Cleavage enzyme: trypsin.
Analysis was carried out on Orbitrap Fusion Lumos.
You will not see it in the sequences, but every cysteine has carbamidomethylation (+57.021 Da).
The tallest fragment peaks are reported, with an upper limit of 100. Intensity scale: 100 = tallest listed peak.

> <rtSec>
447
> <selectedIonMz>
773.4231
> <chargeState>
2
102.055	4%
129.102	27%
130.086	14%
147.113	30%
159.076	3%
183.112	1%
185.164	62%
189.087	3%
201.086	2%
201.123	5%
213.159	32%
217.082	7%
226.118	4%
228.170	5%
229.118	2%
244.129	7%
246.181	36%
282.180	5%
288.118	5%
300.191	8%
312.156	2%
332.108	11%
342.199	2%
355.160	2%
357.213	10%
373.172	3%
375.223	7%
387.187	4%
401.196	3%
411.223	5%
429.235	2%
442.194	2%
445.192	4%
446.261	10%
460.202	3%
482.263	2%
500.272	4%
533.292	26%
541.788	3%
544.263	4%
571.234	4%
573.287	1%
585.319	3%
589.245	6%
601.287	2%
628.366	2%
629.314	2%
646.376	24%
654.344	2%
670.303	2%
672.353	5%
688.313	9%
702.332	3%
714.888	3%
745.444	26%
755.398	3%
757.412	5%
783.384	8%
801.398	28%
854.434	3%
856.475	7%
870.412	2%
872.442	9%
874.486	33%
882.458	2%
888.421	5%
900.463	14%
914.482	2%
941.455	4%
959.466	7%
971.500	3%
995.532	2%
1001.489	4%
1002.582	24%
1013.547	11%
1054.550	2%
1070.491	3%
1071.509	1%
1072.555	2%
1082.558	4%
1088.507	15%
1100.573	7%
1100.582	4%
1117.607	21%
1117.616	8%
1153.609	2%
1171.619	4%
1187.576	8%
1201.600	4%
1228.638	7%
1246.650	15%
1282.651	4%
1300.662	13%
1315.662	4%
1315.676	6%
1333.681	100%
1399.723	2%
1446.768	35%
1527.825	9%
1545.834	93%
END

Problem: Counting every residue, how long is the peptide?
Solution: The peptide is 14 residues long.

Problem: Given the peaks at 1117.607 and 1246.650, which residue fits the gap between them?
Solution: The residue mass of glutamate (E) is 129.043, which matches the gap of 129.043.

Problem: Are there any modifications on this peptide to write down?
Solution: Nope.

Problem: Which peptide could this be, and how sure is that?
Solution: {"VLSEDKEVLSAEVK": "very strong"}

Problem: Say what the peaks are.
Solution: E immonium (102.06), y1-H2O (129.10), y1-NH3 (130.09), y1 (147.11), int. SA (159.08), int. LS-H2O (183.11), a2 (185.16), int. SE-CO (189.09), int. AE (201.09), int. LS (201.12), b2 (213.16), int. SE (217.08), y2-H2O (228.17), int. EV (229.12), int. DK (244.13), y2 (246.18), b3-H2O (282.18), int. SAE (288.12), b3 (300.19), int. SED (332.11), int. EVL (342.20), int. EDK-H2O (355.16), y3-H2O (357.21), int. EDK (373.17), y3 (375.22), int. SAEV (387.19), b4-H2O (411.22), b4 (429.24), int. LSED (445.19), y4 (446.26), int. SEDK (460.20), y5 (533.29), b10-H2O²⁺ (541.79), b5 (544.26), y6-H2O (628.37), y6 (646.38), b6-H2O (654.34), b6 (672.35), y13-H2O²⁺ (714.89), y7 (745.44), b7-H2O (783.38), b7 (801.40), y8-H2O (856.48), y8 (874.49), b8-H2O (882.46), b8 (900.46), b9-H2O (995.53), y9 (1002.58), b9 (1013.55), b10 (1100.58), y10 (1117.61), b11-H2O (1153.61), b11 (1171.62), y11-H2O (1228.64), y11 (1246.65), b12-H2O (1282.65), b12 (1300.66), y12-H2O (1315.68), y12 (1333.68), b13 (1399.72), y13 (1446.77), precursor (1545.83)